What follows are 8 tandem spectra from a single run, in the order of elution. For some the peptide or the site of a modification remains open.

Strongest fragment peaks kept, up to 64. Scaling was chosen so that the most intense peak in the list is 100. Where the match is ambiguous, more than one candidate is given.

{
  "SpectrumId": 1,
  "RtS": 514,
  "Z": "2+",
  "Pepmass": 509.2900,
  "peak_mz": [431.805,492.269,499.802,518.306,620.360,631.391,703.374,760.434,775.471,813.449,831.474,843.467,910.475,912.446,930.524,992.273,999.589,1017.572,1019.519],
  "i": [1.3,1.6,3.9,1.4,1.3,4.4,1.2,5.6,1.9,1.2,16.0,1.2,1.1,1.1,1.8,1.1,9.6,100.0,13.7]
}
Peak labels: prec (1017.572); y7 (831.474); y6 (760.434); y5 (631.391); y4 (518.306)
Best match: SVAELRSQK, 99%
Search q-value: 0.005
Protein's organism: Homo sapiens
Precursor neutral mass: 1016.565 Da

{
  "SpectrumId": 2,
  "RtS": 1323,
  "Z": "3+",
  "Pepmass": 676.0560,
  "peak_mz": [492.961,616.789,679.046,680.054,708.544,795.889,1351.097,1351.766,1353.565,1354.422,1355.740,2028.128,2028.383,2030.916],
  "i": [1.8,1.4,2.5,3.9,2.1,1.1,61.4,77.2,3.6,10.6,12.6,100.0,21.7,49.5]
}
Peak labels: no assignments
Best match: unassigned
Precursor neutral mass: 2025.146 Da

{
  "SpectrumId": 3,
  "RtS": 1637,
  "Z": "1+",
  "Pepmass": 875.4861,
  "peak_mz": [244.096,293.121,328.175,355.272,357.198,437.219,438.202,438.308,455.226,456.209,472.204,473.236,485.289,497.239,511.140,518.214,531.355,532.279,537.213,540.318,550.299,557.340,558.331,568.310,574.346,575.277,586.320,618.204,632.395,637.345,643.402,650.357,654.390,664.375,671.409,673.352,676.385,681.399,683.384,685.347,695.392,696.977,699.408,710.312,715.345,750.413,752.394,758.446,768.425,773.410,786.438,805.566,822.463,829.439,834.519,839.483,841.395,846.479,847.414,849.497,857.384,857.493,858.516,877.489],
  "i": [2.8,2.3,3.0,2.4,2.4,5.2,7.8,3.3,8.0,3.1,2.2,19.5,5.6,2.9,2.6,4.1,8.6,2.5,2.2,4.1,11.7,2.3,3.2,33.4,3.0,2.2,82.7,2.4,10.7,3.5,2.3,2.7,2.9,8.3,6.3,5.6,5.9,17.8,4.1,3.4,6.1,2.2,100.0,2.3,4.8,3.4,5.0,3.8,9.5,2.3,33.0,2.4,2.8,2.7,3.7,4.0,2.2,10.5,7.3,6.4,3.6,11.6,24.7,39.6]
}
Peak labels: b6 (699.408); b5 (586.320); b5-H2O (568.310); b7 (786.438); b4 (473.236); b6-H2O (681.399); prec-H2O (857.493); y6 (632.395); b7-H2O (768.425); y5 (531.355); b4-H2O (455.226); a6 (671.409); a7 (758.446); a5 (558.331); b4-NH3 (456.209); b2 (244.096); internal KLL (355.272)
Best match: ENTKLLSA, 95%
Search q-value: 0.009
Protein's organism: Homo sapiens
Precursor neutral mass: 874.479 Da

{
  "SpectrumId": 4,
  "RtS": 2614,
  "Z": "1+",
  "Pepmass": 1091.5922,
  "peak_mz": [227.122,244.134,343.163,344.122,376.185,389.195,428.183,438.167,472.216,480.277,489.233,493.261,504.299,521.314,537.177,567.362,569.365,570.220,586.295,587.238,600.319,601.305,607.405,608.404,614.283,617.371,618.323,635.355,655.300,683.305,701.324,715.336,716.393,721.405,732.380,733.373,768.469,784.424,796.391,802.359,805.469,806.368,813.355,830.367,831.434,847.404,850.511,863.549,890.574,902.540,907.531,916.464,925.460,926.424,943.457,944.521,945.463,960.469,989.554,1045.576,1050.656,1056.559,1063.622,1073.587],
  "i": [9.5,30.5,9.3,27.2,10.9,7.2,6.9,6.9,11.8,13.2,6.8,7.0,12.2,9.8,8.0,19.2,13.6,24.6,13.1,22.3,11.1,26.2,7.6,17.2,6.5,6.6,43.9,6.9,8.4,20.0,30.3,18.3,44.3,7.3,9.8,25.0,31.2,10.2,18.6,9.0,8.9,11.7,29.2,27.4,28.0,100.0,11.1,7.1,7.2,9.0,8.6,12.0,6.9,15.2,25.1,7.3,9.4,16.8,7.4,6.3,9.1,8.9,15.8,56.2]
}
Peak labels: b7 (847.404); prec-H2O (1073.587); y6 (716.393); b5 (618.323); internal DK (244.134); y7 (831.434); b7-NH3 (830.367); internal NND (344.122); b5-NH3 (601.305); b8-NH3 (943.457); b6-NH3 (715.336); b8 (960.469); b4 (504.299); internal DKNN (472.216); b5-H2O (600.319); b3 (376.185); b6 (732.380); internal NDL (343.163); y8 (944.521)
Best match: FLDKNNDLL, 80%; or FIDKNNDLL, 20%
Precursor neutral mass: 1090.585 Da

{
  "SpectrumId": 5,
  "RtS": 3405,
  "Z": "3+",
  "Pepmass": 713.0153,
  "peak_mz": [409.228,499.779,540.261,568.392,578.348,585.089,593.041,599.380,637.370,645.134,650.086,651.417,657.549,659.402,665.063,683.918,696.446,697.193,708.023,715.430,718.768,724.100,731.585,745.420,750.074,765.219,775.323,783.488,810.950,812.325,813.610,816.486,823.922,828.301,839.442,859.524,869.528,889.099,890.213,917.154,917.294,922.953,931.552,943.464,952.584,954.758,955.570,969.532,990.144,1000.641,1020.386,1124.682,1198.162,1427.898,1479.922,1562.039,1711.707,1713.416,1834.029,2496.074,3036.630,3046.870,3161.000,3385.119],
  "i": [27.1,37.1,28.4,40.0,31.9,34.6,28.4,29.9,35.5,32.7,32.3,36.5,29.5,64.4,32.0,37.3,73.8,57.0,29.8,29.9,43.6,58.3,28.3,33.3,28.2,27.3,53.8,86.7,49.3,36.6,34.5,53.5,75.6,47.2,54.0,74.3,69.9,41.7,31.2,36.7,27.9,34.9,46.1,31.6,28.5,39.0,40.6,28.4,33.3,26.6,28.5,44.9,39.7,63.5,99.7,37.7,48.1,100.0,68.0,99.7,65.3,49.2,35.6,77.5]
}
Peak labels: no assignments
Best match: no peptide assigned
Precursor neutral mass: 2136.024 Da

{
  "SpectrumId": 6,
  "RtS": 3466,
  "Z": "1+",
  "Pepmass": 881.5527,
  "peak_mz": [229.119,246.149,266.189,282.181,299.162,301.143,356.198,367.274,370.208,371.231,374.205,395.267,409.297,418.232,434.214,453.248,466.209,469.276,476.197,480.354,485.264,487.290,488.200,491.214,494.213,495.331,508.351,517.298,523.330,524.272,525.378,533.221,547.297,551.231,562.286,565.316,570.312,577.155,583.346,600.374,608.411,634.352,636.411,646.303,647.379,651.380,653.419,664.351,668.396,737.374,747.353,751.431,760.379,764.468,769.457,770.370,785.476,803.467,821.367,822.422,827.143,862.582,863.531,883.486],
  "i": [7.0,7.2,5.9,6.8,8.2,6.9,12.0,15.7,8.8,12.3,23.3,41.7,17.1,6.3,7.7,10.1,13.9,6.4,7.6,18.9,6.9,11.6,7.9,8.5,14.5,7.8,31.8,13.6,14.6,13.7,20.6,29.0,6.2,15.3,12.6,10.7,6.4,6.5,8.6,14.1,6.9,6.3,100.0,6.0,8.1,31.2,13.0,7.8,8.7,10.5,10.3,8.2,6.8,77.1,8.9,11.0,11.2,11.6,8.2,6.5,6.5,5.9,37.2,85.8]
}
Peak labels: b6 (636.411); b7 (764.468); b4 (395.267); prec-H2O (863.531); b5 (508.351); internal PAILQQ (651.380); y3 (374.205); a5 (480.354); a4 (367.274); internal PAILQ (523.330); y5 (600.374); y3-H2O (356.198); y4 (487.290); internal LQQ (370.208); y5-NH3 (583.346); y7-NH3 (751.431); y2 (246.149); a6 (608.411); b3 (282.181); y4-H2O (469.276)
Best match: LPAILQQV, 95%
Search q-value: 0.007
Protein's organism: Homo sapiens
Precursor neutral mass: 880.545 Da

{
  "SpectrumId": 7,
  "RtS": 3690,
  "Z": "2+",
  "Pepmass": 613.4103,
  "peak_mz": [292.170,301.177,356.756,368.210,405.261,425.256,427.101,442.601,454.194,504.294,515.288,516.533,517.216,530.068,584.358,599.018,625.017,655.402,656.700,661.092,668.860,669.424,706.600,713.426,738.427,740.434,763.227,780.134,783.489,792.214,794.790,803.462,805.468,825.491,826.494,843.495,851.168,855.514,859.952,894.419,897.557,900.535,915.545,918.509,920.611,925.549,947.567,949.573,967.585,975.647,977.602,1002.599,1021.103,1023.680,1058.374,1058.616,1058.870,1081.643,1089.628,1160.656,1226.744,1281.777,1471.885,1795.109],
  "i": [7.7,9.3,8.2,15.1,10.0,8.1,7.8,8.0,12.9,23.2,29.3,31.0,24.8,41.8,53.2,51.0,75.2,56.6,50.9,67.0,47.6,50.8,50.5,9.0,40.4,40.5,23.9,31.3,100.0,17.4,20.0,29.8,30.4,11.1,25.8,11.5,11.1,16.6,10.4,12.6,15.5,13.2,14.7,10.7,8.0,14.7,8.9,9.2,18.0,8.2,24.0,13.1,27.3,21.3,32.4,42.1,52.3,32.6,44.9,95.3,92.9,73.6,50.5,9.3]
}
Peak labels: no assignments
Best match: unassigned
Precursor neutral mass: 1224.806 Da

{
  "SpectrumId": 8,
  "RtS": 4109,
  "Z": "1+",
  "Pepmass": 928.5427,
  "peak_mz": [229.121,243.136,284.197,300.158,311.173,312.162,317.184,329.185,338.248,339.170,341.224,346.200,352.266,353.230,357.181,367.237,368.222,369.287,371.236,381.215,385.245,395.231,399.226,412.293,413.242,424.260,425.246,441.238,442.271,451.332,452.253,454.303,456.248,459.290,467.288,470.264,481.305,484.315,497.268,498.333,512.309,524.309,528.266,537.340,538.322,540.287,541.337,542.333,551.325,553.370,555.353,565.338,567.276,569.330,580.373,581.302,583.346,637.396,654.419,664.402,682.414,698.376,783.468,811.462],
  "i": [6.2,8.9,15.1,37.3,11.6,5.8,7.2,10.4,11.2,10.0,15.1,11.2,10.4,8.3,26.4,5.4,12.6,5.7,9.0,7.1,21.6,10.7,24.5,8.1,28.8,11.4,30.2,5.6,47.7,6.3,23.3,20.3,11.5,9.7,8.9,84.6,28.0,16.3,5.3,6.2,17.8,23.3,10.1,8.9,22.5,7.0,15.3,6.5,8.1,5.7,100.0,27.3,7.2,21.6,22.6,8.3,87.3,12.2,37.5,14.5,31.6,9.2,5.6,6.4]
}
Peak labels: a6 (555.353); b6 (583.346); b5 (470.264); a5 (442.271); a7 (654.419); internal LEG (300.158); b7 (682.414); b4 (413.242); b6-H2O (565.338); internal EGLV (399.226); b5-H2O (452.253); a4 (385.245); b3 (284.197); b7-H2O (664.402); y3 (346.200); b4-H2O (395.231); y4 (459.290); b8 (811.462); y2-H2O (229.121); a8 (783.468)
Best match: GLLEGLVEV, 85%; or IENIIVEV, 10%
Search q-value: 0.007
Protein's organism: Homo sapiens
Precursor neutral mass: 927.535 Da

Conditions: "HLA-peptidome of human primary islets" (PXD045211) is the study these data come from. The sample is from Homo sapiens. Sample conditions: material: pancreatic islets; clinical group: non-diabetic donor; treatment: none (untreated); extract: HLA class I-bound peptides (W6/32 immunoprecipitation). Protease treatment was omitted before the peptides were measured. Instrument for these spectra: timsTOF SCP.